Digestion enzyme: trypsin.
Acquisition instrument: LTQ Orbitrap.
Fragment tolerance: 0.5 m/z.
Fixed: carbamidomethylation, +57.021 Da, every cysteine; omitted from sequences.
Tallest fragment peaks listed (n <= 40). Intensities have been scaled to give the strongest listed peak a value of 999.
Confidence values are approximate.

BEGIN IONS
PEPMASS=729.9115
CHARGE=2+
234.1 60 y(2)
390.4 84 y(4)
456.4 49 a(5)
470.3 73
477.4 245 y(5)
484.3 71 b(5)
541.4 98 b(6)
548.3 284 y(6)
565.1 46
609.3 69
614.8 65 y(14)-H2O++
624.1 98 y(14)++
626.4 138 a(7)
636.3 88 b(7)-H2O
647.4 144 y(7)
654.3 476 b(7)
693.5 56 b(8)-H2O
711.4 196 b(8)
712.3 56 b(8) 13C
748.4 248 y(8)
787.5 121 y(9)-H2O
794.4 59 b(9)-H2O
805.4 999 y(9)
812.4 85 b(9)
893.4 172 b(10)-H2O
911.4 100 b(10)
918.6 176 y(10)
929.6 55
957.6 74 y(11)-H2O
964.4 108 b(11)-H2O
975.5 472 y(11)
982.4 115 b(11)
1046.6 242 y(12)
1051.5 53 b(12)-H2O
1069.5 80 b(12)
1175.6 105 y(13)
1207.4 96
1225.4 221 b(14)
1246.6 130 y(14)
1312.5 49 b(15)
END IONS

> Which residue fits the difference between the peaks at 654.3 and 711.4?
The peaks are 57.1 apart, matching glycine (G) with residue mass 57.0.

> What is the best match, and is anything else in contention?
1) LVAEAGIGTVASGVSK (very strong, 99%)

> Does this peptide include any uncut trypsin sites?
It has none.

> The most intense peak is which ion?
Assignment for m/z 805.4: y(9), i.e. the last 9 residues (GTVASGVSK), charge 1+.